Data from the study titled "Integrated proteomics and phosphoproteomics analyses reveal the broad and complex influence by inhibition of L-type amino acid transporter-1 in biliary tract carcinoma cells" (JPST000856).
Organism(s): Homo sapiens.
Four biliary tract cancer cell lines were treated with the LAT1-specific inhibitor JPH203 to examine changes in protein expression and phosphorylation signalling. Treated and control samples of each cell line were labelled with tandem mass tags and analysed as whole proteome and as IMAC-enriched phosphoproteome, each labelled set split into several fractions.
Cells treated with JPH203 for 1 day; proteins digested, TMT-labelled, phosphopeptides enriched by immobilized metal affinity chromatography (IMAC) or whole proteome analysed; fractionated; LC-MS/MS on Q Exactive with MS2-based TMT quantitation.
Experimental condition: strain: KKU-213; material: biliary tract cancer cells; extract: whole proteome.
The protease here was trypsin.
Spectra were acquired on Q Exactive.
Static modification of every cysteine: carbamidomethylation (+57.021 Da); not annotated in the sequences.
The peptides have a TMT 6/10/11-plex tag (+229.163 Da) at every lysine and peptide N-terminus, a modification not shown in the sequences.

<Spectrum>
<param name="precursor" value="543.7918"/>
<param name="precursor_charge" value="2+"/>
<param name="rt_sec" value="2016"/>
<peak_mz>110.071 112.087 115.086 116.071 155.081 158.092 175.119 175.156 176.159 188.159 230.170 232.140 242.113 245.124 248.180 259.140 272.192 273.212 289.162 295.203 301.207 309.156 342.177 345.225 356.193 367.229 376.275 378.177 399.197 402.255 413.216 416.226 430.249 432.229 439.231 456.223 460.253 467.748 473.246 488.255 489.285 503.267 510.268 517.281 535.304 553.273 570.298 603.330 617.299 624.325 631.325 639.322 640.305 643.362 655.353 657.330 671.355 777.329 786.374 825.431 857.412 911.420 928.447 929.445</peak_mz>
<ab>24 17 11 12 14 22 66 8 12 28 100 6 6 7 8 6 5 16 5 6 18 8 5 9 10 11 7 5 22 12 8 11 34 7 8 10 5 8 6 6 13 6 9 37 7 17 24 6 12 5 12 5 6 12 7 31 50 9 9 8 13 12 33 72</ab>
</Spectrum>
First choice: AESPGPGSR
Match confidence: confident, 99%
Modified residues: only the fixed ones | Theoretical neutral mass: 1085.5668 Da | Mass error: +2.0 ppm | Intensity explained: 58% | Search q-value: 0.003 | Protein match: E3 ubiquitin-protein ligase MYCBP2 (MYCBP2, O75592) | Taxon: Homo sapiens | Observed mass: 1085.569 Da | Order not fixed by the main ion series: P6-G7
Assignments: 112.087 (imm. R-NH3), 155.081 (internal-PG), 158.092 (y1-NH3), 175.119 (y1), 230.170 (cleaved tag), 242.113 (internal-SPG), 245.124 (y2-NH3), 273.212 (a1), 301.207 (b1), 309.156 (internal-PGPG), 399.197 (y4-NH3), 402.255 (a2), 416.226 (y4), 430.249 (b2), 456.223 (y5-NH3), 473.246 (y5), 489.285 (a3), 517.281 (b3), 553.273 (y6-NH3), 570.298 (y6), 639.322 (y7-H2O), 640.305 (y7-NH3), 643.362 (a5), 657.330 (y7), 671.355 (b5), 786.374 (y8), 825.431 (b7)